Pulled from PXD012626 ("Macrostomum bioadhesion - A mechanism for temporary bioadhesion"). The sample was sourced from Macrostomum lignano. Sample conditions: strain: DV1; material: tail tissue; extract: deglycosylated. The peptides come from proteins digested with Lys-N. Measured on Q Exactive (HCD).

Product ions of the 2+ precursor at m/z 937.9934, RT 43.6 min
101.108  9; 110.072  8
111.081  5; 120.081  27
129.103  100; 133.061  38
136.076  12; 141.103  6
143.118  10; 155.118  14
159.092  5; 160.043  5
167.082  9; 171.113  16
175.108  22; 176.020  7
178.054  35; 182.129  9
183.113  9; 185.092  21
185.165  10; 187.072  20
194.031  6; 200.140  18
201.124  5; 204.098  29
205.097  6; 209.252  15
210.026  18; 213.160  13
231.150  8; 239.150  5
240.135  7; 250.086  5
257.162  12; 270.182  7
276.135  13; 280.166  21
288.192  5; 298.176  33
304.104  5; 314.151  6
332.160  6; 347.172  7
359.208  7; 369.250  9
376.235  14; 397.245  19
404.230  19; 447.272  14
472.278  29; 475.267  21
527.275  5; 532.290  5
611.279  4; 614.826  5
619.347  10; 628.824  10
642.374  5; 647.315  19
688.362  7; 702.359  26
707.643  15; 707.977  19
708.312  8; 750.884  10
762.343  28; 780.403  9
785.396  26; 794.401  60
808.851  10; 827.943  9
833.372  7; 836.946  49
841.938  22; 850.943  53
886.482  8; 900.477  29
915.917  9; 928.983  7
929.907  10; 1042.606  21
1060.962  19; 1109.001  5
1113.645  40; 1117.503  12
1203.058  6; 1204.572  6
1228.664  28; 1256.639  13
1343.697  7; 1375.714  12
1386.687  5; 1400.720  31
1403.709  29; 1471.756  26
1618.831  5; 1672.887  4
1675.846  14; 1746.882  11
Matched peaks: 175.108 is y2 +VG, 288.192 is y3 +I, 472.278 is y5 +PS, 619.347 is y6 +F, 1042.606 is y10, 1113.645 is y11 +A, 1228.664 is y12 +D, 1343.697 is y13 +D, 1400.720 is y14 +G, 1471.756 is y15 +A, 1618.831 is y16 +F, 1675.846 is y17 +G, 1746.882 is y18 +A, 200.140 is b2 +KA, 257.162 is b3 +G, 404.230 is b4 +F, 475.267 is b5 +A, 532.290 is b6 +G, 647.315 is b7 +D, 762.343 is b8 +D, 833.372 is b9 +A, 1256.639 is b13, 628.824 is b13++, 1403.709 is b14 +F, 702.359 is b14++, 750.884 is b15++ +P, 794.401 is b16++ +S, 850.943 is b17++ +I, 900.477 is b18++ +V, 270.182 is y3-H2O, 182.129 is b2-H2O, 183.113 is b2-NH3, 239.150 is b3-H2O, 240.135 is b3-NH3, 1386.687 is b14-NH3, 785.396 is b16-H2O++, 841.938 is b17-H2O++, 101.108 is a1, 376.235 is a4, 447.272 is a5, 1375.714 is a14, 928.983 is parent-H2O++, 143.118 is internal AV-CO, 167.082 is internal PS-H2O, 171.113 is internal AV, 185.092 is internal PS, 185.165 is internal IV-CO, 187.072 is internal DA, 201.124 is internal SI, 205.097 is internal GF, 213.160 is internal IV, 276.135 is internal AGF, 280.166 is internal PSI-H2O, 298.176 is internal PSI, 314.151 is internal FPS-H2O, 332.160 is internal FPS, 347.172 is internal AGFA, 397.245 is internal PSIV, 120.081 is imm. F
Proposed peptides:
* KAGFAGDDAPRAVFPSIVG (firm, 99%)
Precursor mass error: +1.9 ppm | Backbone bonds with an ion: 15 of 18 | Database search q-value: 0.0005 | Order not fixed by the main ion series: P10-V13